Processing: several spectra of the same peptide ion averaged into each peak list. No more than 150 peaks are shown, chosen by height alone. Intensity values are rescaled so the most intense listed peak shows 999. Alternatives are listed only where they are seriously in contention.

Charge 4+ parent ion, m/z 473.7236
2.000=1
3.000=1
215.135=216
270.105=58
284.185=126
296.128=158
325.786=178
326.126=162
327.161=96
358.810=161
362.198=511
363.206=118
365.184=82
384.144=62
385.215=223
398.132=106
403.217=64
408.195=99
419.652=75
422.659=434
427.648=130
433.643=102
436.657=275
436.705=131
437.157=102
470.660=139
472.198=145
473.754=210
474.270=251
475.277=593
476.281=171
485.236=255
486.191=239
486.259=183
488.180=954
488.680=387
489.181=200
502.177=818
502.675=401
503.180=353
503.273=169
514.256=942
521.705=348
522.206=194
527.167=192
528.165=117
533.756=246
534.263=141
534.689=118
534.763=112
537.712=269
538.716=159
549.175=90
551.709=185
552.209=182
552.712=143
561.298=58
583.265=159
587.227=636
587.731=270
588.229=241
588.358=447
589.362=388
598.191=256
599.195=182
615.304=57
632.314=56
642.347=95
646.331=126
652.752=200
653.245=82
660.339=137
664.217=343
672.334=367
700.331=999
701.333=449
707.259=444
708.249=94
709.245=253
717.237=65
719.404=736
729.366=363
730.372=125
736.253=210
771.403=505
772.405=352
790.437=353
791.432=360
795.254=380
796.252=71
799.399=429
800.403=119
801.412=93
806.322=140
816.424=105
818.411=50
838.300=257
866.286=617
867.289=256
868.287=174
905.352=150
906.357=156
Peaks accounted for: 362.198: y4; 588.358: y6; 719.404: y7; 790.437: y8; 326.126: b3; 795.254: b7; 398.132: b7^2+; 866.286: b8; 433.643: b8^2+; 502.177: b9^2+; 551.709: b10^2+; 587.227: b11^2+; 652.752: b12^2+; 838.300: a8; 363.206: y4 iso1; 502.675: b9^2+ iso1; 503.180: b9^2+ iso2; 552.209: b10^2+ iso1; 552.712: b10^2+ iso2; 587.731: b11^2+ iso1; 588.229: b11^2+ iso2; 653.245: b12^2+ iso1; 791.432: y8 iso1; 796.252: b7 iso1; 867.289: b8 iso1; 868.287: b8 iso2
First choice: MHGC(+57.02)GHDAHVAMLLGSAK
Conf.: fairly high
Next best: none in contention
Monoisotopic mass: 1890.8651 Da; Bond coverage: 8 of 17; Order not shown by the fragments: M1-G3, C4-D7, G15-K18

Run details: Sampled organism(s): Zea mays. Fragmentation mode: CID.